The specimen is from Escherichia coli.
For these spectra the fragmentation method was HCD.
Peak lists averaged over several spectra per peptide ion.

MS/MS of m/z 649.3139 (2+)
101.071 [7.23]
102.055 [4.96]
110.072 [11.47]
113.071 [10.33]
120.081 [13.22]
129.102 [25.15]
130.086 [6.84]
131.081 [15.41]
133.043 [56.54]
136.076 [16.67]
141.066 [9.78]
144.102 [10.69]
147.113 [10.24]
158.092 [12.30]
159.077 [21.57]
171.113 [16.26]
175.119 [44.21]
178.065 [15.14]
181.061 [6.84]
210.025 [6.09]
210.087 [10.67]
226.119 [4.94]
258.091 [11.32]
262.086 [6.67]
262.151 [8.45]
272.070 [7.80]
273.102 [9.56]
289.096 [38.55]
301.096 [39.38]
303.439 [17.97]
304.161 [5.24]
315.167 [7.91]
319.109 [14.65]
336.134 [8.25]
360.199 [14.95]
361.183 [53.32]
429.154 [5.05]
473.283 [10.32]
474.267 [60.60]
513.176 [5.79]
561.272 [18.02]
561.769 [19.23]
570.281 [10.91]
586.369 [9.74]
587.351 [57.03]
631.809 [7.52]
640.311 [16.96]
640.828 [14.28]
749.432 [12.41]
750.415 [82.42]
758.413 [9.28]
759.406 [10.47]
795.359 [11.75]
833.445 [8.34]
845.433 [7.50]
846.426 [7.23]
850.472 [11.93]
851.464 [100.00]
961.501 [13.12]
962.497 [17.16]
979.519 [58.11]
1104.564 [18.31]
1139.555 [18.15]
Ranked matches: {"GTC[+57.0215]QTYILGQ[+0.9840]R": "99%"}
Molecular formula: C54H88N16O19S | Monoisotopic mass: 1296.6132 Da | Matched intensity: 70% | Bonds covered: 9 of 10 | Protein's organism: Escherichia coli | Order taken from the database: G1-T2
Peak identities: 851.464 (y7); 750.415 (y6); 474.267 (y4); 979.519 (y8); 587.351 (y5); 133.043 (imm. C(cam)); 361.183 (y3); 175.119 (y1); 301.096 (b3-H2O); 289.096 (int(C[+57.0215]Q)); 159.077 (b2); 561.769 (y9-NH3 2+); 1139.555 (y9); 561.272 (y9-H2O 2+); 962.497 (y8-NH3); 640.311 (parent-H2O 2+); 136.076 (imm. Y); 171.113 (int(LG)); 131.081 (a2); 319.109 (b3); 961.501 (y8-H2O); 158.092 (y1-NH3); 570.281 (y9 2+); 141.066 (b2-H2O); 833.445 (y7-H2O); 101.071 (imm. Q); 262.086 (int(TC[+57.0215])); 304.161 (y2); 429.154 (b4-H2O)